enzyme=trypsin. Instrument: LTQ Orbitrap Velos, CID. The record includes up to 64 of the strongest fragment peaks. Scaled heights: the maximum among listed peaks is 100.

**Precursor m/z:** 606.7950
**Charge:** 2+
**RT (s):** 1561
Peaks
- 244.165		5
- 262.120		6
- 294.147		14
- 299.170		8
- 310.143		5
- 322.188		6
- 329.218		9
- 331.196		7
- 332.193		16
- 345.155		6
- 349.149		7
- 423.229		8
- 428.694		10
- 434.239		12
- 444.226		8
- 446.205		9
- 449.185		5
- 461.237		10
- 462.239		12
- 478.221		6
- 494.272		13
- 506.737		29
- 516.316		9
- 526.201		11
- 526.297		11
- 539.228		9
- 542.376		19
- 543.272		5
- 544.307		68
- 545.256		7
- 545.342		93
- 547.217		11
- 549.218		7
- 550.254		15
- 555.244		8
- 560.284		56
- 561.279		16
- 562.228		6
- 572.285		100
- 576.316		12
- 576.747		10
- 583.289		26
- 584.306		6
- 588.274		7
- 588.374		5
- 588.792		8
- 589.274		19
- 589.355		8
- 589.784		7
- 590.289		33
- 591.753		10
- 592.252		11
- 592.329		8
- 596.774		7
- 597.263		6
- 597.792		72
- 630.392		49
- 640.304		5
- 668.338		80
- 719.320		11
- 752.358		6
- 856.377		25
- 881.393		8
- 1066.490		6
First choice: LSGVHEEEGQK, probability 0.99
Theoretical neutral mass: 1211.5782 Da
Residues whose order the peaks leave open: G9-Q10
Fragment assignments: 597.792 p-H2O^2, 506.737 y9^2, 856.377 y7, 332.193 y3, 550.254 y10^2, 494.272 b5, 719.320 y6, 461.237 y4, 428.694 y7^2, 881.393 b8, 1066.490 b10, 478.221 y8^2, 752.358 b7